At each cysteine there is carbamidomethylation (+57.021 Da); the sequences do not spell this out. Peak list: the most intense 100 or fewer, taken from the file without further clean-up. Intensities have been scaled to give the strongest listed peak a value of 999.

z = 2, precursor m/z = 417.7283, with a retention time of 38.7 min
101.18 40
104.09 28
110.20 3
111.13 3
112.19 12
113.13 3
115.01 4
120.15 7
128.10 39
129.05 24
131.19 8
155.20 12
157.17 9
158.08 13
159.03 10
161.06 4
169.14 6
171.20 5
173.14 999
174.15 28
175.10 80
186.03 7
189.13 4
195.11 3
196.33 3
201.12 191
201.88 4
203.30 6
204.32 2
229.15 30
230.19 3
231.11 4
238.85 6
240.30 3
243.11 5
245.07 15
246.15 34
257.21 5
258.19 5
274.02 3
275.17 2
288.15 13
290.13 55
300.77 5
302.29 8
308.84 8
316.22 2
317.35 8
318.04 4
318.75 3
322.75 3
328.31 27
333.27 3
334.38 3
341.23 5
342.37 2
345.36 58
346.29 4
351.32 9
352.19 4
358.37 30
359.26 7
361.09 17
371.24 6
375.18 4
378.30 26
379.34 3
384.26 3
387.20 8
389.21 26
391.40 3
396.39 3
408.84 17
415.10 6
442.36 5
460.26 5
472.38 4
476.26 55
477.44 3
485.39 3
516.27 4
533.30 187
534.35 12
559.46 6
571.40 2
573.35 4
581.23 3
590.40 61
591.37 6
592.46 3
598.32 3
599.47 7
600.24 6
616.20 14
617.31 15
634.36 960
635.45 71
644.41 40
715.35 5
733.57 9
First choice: TVTGMVAR
ID confidence: 90%
Modifications: none | Elemental formula: C34H63N11O11S | Monoisotopic mass: 833.4429 Da | Mass error: -1.0 ppm | Matched intensity: 13% | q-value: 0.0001 | Neutral mass: 833.442 Da | Order taken from the database: T1-V2, M5-R8
Peak identities:
201.12: b2+
476.26: y4+
516.27: y5-NH3+
533.30: y5+
617.31: y6-NH3+

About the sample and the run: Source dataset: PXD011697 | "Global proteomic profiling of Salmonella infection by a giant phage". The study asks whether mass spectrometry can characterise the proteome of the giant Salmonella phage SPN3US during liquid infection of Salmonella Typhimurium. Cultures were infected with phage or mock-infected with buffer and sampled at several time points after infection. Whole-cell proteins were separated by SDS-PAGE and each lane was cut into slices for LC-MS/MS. Cells pelleted, boiled in SDS buffer, separated on 12% SDS-PAGE, each lane cut into six slices, reduced (TCEP), alkylated (iodoacetamide), trypsin digested in gel; HPLC-ESI-MS/MS on Orbitrap Fusion Lumos. Sample conditions: organism: Salmonella enterica serovar Typhimurium; material: cells; medium: M9CA medium with glucose. The protease here was trypsin. What were the spectra measured on? Orbitrap Fusion Lumos.